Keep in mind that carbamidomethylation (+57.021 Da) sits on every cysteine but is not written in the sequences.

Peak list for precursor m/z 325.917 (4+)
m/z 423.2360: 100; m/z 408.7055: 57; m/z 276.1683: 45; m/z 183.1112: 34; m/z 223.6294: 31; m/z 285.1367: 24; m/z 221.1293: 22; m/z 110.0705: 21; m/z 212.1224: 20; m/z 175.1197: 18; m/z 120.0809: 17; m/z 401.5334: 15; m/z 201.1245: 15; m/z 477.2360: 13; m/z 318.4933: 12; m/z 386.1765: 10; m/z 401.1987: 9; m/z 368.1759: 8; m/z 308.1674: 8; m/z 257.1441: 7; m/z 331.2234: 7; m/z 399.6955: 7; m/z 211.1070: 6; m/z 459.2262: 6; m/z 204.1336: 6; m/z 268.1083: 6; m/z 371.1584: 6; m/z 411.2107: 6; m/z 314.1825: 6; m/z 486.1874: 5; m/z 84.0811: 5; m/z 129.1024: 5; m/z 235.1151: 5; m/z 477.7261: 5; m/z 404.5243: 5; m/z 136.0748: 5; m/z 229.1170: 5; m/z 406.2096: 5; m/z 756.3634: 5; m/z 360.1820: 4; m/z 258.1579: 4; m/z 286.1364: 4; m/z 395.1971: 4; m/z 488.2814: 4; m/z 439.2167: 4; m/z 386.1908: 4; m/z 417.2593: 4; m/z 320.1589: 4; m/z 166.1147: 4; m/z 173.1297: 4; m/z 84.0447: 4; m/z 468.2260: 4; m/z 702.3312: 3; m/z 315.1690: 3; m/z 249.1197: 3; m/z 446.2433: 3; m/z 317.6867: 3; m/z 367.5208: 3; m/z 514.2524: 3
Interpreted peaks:
175.1197  y1
331.2234  y2
166.1147  y2^2+
223.6294  y3^2+
360.1820  y6^2+
408.7055  y7^2+
477.2360  y8^2+
318.4933  y8^3+
401.1987  y10^3+
201.1245  b2
399.6955  y7-18^2+
468.2260  y8-18^2+
173.1297  a2
371.1584  int PTGD
486.1874  int PTGDD
110.0705  immonium H
120.0809  immonium F
Ranked matches:
#1 VTFHPTGDDRR (high, 99%)
PTMs: none
Calculated monoisotopic mass: 1299.6320 Da
Backbone bonds with an ion: 8 of 10
Protein's organism: Homo sapiens
Residues the ladder does not order: T6-D8

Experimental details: The sample material stems from Homo sapiens. Sample conditions: strain: TIG-120; material: dermal fibroblast cells. The protease used was trypsin. The instrument was TripleTOF 5600.